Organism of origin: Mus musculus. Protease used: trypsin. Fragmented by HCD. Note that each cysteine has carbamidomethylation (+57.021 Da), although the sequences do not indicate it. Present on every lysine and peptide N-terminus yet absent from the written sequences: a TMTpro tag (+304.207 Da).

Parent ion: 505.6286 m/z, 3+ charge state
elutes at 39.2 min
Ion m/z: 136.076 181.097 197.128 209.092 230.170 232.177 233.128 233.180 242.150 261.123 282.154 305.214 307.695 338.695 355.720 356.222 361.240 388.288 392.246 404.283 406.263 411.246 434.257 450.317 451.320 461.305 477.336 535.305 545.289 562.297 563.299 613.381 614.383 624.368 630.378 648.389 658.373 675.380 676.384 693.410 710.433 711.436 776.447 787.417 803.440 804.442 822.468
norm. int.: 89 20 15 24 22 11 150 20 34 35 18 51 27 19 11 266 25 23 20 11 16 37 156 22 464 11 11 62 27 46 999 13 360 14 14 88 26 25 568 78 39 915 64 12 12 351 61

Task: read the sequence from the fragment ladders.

The precursor is at m/z 505.6286, its charge is 3+, and its neutral mass is 1513.864 Da.

Reading from the C-terminal end, the y series starts at water plus a proton (19.018):
y1 451.320: +432.302 = K(+304.21)
y2 614.383: +163.063 = Y
y3 711.436: +97.053 = P
Last y ion to whole peptide (MH+): 803.44 = an unresolved gap

Here is the b series, read from the N-terminus and starting from a proton (1.007):
b1 434.257: +433.250 = E with the terminal +304.21
b2 563.299: +129.042 = E
b3 676.384: +113.085 = L/I
b4 804.442: +128.058 = Q
From: last b ion; to: whole peptide (MH+ - H2O); difference: 692.42 = an unresolved gap

The matching sequence is EELQPYK, which has a calculated mass of 1513.864 Da. The ladders do not distinguish L from I.

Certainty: near certain
Interpreted peaks: 136.076 -> Y immonium, 233.128 -> internal-PY-CO, 242.150 -> internal-LQ, 261.123 -> internal-PY, 305.214 -> whole tag, 307.695 -> y2²⁺, 356.222 -> y3²⁺, 406.263 -> a1, 434.257 -> b1, 451.320 -> y1, 535.305 -> a2, 545.289 -> b2-H2O, 563.299 -> b2, 614.383 -> y2, 648.389 -> a3, 658.373 -> b3-H2O, 676.384 -> b3, 711.436 -> y3, 776.447 -> a4, 787.417 -> b4-NH3, 804.442 -> b4, 822.468 -> y4-NH3